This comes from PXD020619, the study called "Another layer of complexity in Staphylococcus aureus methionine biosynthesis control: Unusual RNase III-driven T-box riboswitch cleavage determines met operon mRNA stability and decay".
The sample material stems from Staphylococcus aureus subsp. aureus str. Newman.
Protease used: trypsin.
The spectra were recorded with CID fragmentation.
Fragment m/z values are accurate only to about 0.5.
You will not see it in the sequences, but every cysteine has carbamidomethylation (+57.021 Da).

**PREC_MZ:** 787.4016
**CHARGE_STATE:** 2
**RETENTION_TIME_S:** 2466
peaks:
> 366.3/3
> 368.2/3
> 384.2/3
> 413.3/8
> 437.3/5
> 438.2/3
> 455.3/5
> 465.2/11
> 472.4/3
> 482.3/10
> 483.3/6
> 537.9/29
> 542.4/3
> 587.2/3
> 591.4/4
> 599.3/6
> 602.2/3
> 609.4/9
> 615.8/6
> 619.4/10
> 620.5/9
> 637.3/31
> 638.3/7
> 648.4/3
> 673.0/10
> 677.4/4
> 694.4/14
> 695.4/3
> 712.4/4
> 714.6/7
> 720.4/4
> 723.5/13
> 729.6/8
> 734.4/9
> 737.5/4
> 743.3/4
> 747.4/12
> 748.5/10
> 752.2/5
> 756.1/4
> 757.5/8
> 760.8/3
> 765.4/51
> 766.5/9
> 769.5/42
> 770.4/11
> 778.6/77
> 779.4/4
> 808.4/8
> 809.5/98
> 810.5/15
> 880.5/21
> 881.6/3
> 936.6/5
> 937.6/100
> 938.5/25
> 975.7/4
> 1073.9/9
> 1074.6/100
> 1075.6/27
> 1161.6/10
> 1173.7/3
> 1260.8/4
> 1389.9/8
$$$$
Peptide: AGTNGVHGAPLGEVER[+10.0083]
Reliability: 0.99
Modifications: a heavy SILAC label on R16 | Monoisotopic mass: 1572.7884 Da | Bond coverage: 14 of 15 | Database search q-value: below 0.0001 | Protein match: Transketolase (tkt, P66962) | Protein's organism: Staphylococcus aureus | Precursor neutral mass: 1572.789 Da | Order not fixed by the main ion series: E15-R16
Peak assignments: {"b5-NH3": 384.2, "y3": 413.3, "a6": 472.4, "b6-H2O": 482.3, "y10++": 537.9, "y4": 542.4, "y5": 599.3, "a7": 609.4, "y12++": 615.8, "b7-H2O": 619.4, "b7": 637.3, "b7 isotope": 638.3, "y13++": 673.0, "b8-NH3": 677.4, "b8 or y6-H2O": 694.4, "y6": 712.4, "y14++": 723.5, "a9": 737.5, "b9-H2O": 747.4, "y15++": 752.2, "b9": 765.4, "b9 isotope": 766.5, "parent-H2O++": 778.6, "y7": 809.5, "y7 isotope": 810.5, "y8": 880.5, "y8 isotope": 881.6, "y9": 937.6, "y9 isotope": 938.5, "b11": 975.7, "y10": 1074.6, "y10 isotope": 1075.6, "b13": 1161.6, "y11": 1173.7, "b14": 1260.8}